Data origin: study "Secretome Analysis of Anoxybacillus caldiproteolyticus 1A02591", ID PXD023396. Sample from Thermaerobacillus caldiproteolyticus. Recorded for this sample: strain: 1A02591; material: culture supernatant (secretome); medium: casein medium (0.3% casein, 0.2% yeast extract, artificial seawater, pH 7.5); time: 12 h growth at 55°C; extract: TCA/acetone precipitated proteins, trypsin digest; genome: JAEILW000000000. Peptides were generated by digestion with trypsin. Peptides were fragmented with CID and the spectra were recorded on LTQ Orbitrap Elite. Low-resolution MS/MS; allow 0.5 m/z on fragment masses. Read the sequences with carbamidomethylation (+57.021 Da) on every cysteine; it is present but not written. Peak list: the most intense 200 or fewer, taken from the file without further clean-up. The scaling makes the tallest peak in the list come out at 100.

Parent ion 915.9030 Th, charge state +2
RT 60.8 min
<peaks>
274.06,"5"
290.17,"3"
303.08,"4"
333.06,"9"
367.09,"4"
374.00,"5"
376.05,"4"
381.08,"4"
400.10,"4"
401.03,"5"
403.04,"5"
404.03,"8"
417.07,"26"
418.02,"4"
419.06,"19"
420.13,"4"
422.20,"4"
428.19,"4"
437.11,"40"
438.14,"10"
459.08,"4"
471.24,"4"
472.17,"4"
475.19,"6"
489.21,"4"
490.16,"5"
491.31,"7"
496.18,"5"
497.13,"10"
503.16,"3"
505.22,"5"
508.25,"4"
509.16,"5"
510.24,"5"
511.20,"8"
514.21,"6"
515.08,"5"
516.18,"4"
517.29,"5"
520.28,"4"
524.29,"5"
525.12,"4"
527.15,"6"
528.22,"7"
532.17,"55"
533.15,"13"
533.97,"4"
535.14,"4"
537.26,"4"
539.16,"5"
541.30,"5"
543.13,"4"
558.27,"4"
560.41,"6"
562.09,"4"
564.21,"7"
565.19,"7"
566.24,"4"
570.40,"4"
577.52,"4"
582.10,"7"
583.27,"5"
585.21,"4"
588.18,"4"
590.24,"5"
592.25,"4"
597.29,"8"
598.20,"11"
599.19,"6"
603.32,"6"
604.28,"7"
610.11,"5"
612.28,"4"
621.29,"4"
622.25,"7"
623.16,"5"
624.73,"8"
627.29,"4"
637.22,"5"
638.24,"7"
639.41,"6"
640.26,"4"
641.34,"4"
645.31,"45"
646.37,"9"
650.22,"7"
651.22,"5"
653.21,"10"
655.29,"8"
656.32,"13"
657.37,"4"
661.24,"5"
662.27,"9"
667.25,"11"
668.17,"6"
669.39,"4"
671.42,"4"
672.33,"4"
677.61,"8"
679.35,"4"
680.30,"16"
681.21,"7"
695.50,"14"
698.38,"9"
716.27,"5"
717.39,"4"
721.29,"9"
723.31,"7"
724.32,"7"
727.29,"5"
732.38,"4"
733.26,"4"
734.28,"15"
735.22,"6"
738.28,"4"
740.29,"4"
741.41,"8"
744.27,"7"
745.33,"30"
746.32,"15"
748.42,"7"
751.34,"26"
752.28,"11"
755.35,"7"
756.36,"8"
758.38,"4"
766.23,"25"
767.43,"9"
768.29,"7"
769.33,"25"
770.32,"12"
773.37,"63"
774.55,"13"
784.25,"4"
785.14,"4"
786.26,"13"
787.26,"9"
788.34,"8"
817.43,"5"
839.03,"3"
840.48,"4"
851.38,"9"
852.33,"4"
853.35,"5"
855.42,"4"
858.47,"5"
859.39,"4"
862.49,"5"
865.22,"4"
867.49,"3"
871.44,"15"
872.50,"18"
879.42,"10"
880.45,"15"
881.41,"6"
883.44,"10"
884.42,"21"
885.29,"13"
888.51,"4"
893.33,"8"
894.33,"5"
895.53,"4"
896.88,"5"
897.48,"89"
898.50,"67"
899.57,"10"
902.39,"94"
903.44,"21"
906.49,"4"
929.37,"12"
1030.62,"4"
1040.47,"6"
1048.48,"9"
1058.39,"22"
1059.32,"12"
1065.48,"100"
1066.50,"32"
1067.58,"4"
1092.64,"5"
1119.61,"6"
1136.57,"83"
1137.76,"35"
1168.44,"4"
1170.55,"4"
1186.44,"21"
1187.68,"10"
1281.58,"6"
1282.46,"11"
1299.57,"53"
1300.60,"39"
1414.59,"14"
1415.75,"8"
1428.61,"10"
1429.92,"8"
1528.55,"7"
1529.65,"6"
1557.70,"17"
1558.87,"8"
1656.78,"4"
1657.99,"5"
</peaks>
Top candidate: LCEEYAYEQIDNQR, probability 99%
Monoisotopic mass: 1829.7890 Da | Cleavages seen: 10 of 13 | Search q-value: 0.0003 | Protein: Isoleucine--tRNA ligase (ileS, A0A7V9Z528) | Location: 124-137 | Species: Thermaerobacillus caldiproteolyticus | Neutral mass: 1829.791 Da | Order taken from the database: L1-C2, I10-D11, Q13-R14
Fragment assignments: y8 (1065.48), y7 (902.39), y9 (1136.57), y6 (773.37), b4 or y4 (532.17), y10 (1299.57), y5 (645.31), y10 13C (1300.60), y9 13C (1137.76), y8 13C (1066.50), y3 (417.07), b6 (766.23), b8 (1058.39), b9 (1186.44), y7 13C (903.44), y7-H2O (884.42), y12 (1557.70), b11 (1414.59), y6 13C (774.55), y7-H2O 13C (885.29), b7 (929.37), b8 13C (1059.32), a5 (667.25), b10-NH3 (1282.46), y11 (1428.61), y5 13C (646.37), b6 13C (767.43), y8-NH3 (1048.48), y12 13C (1558.87), y6-NH3 (756.36), b11 13C (1415.75), y6-H2O (755.35), b12 (1528.55), b8-H2O (1040.47), b12 13C (1529.65), b3 (403.04), b2 (274.06), b9-H2O (1168.44), y5-H2O (627.29), a6 (738.28), y3 13C (418.02), y2 (303.08)